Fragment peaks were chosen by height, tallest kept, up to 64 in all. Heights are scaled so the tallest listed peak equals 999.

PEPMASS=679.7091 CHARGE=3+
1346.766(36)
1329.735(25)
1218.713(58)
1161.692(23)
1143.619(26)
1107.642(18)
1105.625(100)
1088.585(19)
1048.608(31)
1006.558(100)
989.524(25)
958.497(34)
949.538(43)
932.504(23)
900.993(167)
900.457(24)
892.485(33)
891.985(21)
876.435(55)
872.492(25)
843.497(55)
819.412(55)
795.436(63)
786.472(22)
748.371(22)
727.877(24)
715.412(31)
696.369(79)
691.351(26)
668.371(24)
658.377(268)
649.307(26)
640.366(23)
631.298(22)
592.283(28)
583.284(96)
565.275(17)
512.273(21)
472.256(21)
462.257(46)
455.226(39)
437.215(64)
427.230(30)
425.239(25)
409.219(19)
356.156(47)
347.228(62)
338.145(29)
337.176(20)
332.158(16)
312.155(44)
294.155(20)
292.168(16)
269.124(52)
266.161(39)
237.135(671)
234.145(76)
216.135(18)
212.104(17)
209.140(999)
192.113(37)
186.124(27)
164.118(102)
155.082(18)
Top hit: HVPGGGSVQIVYK(cam)PVDLSK
Match confidence: 60%
Fragment ions:
ion	m/z
y2	234.145
y3	347.228
y4	462.257
y6	658.377
y7	843.497
y8	1006.558
y9	1105.625
y10	1218.713
y11	1346.766
y17^2	900.993
b2	237.135
b7	592.283
b8	691.351
b9	819.412
b10	932.504
y2-H2O	216.135
y6-H2O	640.366
y8-NH3	989.524
y11-NH3	1329.735
y17-H2O^2	891.985
y17-NH3^2	892.485
b8-H2O^2	337.176
a2	209.140
int PG	155.082
int PGG	212.104
int PGGG	269.124
int PVD	312.155
int PGGGS	356.156
int PVDL	425.239
int PGGGSV	455.226
int PVDLS	512.273

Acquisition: The biological source of the sample is Homo sapiens. Experimental condition: treatment: GSK3 beta + SAPK4 (MAPK13) + CK1 delta kinases. Proteolysis: trypsin. The spectra come from Orbitrap Exploris 480, and fragmentation was by HCD.